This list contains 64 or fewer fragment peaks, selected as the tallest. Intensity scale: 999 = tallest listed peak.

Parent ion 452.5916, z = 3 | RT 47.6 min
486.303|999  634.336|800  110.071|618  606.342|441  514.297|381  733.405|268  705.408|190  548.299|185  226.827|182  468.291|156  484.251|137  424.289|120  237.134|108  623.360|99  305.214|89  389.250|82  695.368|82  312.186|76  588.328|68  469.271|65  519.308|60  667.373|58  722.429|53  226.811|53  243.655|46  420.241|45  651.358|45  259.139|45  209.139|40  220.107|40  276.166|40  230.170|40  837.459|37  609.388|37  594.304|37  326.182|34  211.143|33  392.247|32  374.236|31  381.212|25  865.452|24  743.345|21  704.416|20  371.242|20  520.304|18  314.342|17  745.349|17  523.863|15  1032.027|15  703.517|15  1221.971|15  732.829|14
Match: [TMTpro]-S[Formyl]VDVHPLTR
Match confidence: medium
Could also be: n/a
Peak identities: 486.303 = y4, 634.336 = b3, 110.071 = Imm-H, 606.342 = a3, 733.405 = b4, 705.408 = y6-NH3, 468.291 = y4-H2O, 237.134 = VH internal, 623.360 = y5, 305.214 = tag ion, 389.250 = y3, 312.186 = y5++, 519.308 = b2, 722.429 = y6, 243.655 = y4++, 420.241 = b1, 259.139 = y2-NH3, 209.139 = VH-CO internal, 276.166 = y2, 837.459 = y7, 211.143 = PL internal, 392.247 = a1, 704.416 = y6-H2O, 371.242 = y3-H2O

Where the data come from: The protease used was trypsin. The instrument was Orbitrap Fusion Lumos.